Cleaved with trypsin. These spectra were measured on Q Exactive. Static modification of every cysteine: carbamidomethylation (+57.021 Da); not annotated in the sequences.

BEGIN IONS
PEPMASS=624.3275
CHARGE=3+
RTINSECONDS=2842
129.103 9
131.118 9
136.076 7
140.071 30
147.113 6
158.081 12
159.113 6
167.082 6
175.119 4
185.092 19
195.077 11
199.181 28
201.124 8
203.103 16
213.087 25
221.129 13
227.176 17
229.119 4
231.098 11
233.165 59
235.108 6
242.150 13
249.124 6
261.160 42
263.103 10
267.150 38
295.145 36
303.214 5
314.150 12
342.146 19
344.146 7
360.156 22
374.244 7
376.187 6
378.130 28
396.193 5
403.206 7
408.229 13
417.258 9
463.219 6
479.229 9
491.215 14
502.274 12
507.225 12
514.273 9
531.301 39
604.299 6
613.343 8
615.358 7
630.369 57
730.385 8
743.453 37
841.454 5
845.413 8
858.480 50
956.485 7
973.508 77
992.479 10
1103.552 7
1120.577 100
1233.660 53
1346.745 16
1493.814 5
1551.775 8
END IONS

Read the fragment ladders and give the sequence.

Taking the precursor at m/z 624.3275 with its charge of 3+, we get a neutral mass of 1869.961 Da.

y ions: C-terminus first, starting mass water plus a proton (19.018):
y1 147.113: +128.095 = K
y2 303.214: +156.101 = R
y3 417.258: +114.044 = N
y4 531.301: +114.043 = N
y5 630.369: +99.068 = V
y6 743.453: +113.084 = L/I
y7 858.480: +115.027 = D
y8 973.508: +115.028 = D
y9 1120.577: +147.069 = F
y10 1233.660: +113.083 = L/I
y11 1346.745: +113.085 = L/I
y12 1493.814: +147.069 = F
Mass difference, last y ion to MH+: 377.15 = a stretch that the mass alone does not identify

So far the sequence reads (377.15 Da)FLLFDDLVNNRK, with masses in place of the unread parts. L is written for L/I.

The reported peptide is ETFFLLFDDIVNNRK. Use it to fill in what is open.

- ETF: calculated 377.159, observed 377.15
The peptide's calculated mass is 1869.962 Da.

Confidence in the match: 99%
Peaks accounted for: 129.10 -> y_1-H2O, 147.11 -> y_1, 199.18 -> internal-LL-CO, 201.12 -> internal-DI-CO, 203.10 -> a_2, 213.09 -> b_2-H2O, 221.13 -> internal-TF-CO, 227.18 -> internal-LL, 229.12 -> internal-DI, 231.10 -> b_2, 233.17 -> internal-FL-CO, 235.11 -> internal-FD-CO, 249.12 -> internal-TF, 261.16 -> internal-FL, 263.10 -> internal-FD, 267.15 -> internal-FF-CO, 295.15 -> internal-FF, 303.21 -> y_2, 344.15 -> internal-DDI, 360.16 -> b_3-H2O, 374.24 -> internal-FLL, 376.19 -> internal-LFD, 378.13 -> internal-FDD, 396.19 -> internal-TFF, 408.23 -> internal-FFL, 417.26 -> y_3, 491.22 -> internal-LFDD, 507.23 -> b_4-H2O, 514.27 -> y_4-NH3, 531.30 -> y_4, 613.34 -> y_5-NH3, 630.37 -> y_5, 743.45 -> y_6, 841.45 -> y_7-NH3, 858.48 -> y_7, 956.49 -> y_8-NH3, 973.51 -> y_8, 1103.55 -> y_9-NH3, 1120.58 -> y_9, 1233.66 -> y_10, 1346.75 -> y_11, 1493.81 -> y_12